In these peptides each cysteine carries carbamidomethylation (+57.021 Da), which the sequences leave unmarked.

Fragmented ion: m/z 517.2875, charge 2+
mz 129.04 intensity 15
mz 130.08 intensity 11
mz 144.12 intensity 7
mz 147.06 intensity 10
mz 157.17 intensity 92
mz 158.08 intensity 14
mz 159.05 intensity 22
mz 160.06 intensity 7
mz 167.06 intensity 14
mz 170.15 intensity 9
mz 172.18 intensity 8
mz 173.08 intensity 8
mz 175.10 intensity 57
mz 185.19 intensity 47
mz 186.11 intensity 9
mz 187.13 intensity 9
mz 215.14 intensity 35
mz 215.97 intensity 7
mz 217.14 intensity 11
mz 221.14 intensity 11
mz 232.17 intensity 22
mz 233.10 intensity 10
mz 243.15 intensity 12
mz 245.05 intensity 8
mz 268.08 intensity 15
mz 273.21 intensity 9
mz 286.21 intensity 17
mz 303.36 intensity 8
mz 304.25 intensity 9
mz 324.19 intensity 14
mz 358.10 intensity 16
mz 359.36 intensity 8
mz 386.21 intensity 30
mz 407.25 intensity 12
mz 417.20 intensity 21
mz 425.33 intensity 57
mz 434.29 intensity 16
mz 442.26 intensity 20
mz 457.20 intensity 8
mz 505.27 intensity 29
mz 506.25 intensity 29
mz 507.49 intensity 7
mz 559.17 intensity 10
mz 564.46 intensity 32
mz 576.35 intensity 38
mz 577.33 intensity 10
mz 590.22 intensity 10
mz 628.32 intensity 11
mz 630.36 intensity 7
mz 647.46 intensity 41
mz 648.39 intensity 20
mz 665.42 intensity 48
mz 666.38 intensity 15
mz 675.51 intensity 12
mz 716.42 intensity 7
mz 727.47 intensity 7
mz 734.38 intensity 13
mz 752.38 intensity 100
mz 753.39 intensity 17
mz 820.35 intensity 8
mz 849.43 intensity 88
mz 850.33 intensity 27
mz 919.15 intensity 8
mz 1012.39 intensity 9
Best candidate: ALPSTFIER, 99%
Monoisotopic mass: 1032.5604 Da | Share of listed intensity explained: 50% | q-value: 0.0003 | Source protein: Endoribonuclease L-PSP family protein (MSMEG_6875, A0R7D9) | Location: 344-352 | Taxon: Mycolicibacterium smegmatis | Precursor neutral mass: 1032.560 Da | Order not shown by the fragments: A1-L2
Assignments: y6 = 752.38, a2 = 157.17, y7 = 849.43, y1 = 175.10, y7^2+ = 425.33, y5 = 665.42, b2 = 185.19, y4 = 564.46, y7 isotope = 850.33, y3 = 417.20, a5 = 442.26, y6 isotope = 753.39, y5 isotope = 666.38, b2-18 = 167.06, y6-18 = 734.38, y2 = 304.25

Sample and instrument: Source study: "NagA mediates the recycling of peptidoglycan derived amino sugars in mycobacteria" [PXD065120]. Sample source (organism): Mycolicibacterium smegmatis. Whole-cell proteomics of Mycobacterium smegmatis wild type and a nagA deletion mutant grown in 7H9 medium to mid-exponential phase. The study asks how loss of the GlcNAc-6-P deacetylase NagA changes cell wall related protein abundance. The sample: material: whole cells; medium: Middlebrook 7H9; time: mid-exponential phase (OD600 0.8); genotype: nagA deletion mutant. Digestion of the proteins employed trypsin. Spectrometer: Orbitrap Fusion. Fragments were measured at unit resolution, so match them within 0.5 m/z.